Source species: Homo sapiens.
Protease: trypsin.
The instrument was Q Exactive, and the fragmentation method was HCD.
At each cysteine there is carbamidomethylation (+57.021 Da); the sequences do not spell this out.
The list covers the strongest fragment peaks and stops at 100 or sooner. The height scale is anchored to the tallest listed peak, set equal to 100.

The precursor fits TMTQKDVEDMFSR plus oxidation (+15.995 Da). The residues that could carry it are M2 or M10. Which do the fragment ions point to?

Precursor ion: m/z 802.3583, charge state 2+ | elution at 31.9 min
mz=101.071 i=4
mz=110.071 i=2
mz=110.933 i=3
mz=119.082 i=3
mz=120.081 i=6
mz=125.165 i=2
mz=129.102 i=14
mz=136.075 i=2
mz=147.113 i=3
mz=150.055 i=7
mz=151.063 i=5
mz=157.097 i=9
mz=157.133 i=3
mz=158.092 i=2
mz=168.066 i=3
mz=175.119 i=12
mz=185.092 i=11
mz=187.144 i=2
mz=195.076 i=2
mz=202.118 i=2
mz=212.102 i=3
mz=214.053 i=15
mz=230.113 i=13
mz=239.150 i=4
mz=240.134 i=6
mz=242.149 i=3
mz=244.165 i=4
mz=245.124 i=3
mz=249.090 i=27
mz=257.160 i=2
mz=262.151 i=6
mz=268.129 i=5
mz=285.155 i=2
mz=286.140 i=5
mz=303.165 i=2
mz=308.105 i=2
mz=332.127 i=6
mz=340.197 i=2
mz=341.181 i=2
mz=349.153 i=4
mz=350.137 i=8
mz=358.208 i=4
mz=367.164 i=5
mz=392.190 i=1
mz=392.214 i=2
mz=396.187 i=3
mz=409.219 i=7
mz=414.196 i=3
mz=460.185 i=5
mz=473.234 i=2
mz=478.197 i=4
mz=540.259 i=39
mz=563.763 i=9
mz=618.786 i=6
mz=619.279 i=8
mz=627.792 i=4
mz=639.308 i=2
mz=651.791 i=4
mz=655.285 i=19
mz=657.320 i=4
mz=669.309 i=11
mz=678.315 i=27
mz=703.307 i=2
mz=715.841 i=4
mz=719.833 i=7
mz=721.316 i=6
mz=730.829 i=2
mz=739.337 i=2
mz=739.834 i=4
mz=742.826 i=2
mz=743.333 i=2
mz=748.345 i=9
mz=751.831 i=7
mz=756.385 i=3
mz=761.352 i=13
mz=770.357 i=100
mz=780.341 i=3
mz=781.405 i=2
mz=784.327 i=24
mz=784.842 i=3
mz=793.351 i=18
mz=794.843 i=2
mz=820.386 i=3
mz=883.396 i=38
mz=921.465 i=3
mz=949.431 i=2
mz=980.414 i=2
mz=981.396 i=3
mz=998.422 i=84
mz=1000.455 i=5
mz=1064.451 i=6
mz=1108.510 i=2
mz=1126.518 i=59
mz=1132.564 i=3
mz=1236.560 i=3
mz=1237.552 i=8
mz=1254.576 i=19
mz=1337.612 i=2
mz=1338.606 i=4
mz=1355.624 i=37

The site is M2, that is, TM[+15.9949]TQKDVEDMFSR. y4 at 540.259, y8 at 998.422 and y9 at 1126.518 can be explained by M2 but not by M10.

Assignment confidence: confident
Fragment annotation:
101.071  immonium Q
120.081  immonium F
158.092  y1-NH3
175.119  y1
185.092  b2-CH4SO
202.118  int TQ-CO
212.102  int TQ-H2O
230.113  int TQ
245.124  y2-NH3
249.090  b2
257.160  int QK
262.151  y2
286.140  b3-CH4SO
332.127  b3-H2O
340.197  int TQK-H2O
350.137  b3
358.208  int TQK
392.190  y3-NH3
409.219  y3
414.196  b4-CH4SO
460.185  b4-H2O
473.234  int TQKD
478.197  b4
540.259  y4
563.763  y9++
618.786  y10-H2O++
619.279  y10-NH3++
627.792  y10++
655.285  y5
657.320  b6-CH4SO
669.309  y11-H2O++
678.315  y11++
703.307  b6-H2O
719.833  y12-CH4SO++
721.316  b6
742.826  y12-H2O++
743.333  y12-H2O++ 13C
751.831  y12++
756.385  b7-CH4SO
770.357  p-CH4SO++
784.327  y6
793.351  p-H2O++
820.386  b7
883.396  y7
949.431  b8
980.414  y8-H2O
981.396  y8-NH3
998.422  y8
1000.455  b9-CH4SO
1064.451  b9
1108.510  y9-H2O
1126.518  y9
1236.560  y10-H2O
1237.552  y10-NH3
1254.576  y10
1337.612  y11-H2O
1338.606  y11-NH3
1355.624  y11